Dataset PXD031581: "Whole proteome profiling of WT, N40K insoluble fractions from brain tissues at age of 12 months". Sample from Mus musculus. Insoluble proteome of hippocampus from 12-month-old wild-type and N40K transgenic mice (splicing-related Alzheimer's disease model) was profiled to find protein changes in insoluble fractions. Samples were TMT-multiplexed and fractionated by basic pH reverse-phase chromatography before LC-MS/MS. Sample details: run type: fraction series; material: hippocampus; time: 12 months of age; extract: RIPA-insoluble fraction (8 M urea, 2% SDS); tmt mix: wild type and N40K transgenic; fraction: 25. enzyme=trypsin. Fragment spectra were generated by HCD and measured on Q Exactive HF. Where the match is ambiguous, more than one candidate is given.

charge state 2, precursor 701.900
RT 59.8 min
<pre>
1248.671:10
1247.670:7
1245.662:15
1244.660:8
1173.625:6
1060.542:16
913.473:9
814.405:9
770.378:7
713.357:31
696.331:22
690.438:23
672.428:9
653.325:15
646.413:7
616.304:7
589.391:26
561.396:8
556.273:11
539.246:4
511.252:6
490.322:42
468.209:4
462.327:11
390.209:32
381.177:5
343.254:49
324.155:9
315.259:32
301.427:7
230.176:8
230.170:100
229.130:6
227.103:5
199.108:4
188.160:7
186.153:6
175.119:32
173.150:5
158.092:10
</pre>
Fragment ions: [(175.119, "y1 +R"), (390.209, "y4 +GSA"), (616.304, "y6 +PE"), (713.357, "y7 +P"), (814.405, "y8 +T"), (913.473, "y9 +V"), (1060.542, "y10 +F"), (343.254, "b1 +(tmt)-L"), (490.322, "b2 +F"), (589.391, "b3 +V"), (690.438, "b4 +T"), (158.092, "y1-NH3"), (229.130, "y2-NH3"), (696.331, "y7-NH3"), (672.428, "b4-H2O"), (315.259, "a1"), (462.327, "a2"), (561.396, "a3"), (199.108, "internal TP"), (227.103, "internal PE"), (324.155, "internal PPE"), (381.177, "internal PPEG"), (468.209, "internal PPEGS"), (539.246, "internal PPEGSA"), (230.170, "intact tag")]
Peptide: (tmt)-LFVTPPEGSAR
Confidence: near certain
Molecular formula: C61[13C]4H104N15[15N]O18
Intensity explained: 81%
Protein match: Ensconsin (Map7, O88735)
Taxon: Mus musculus
Order taken from the database: P6-E7, G8-A10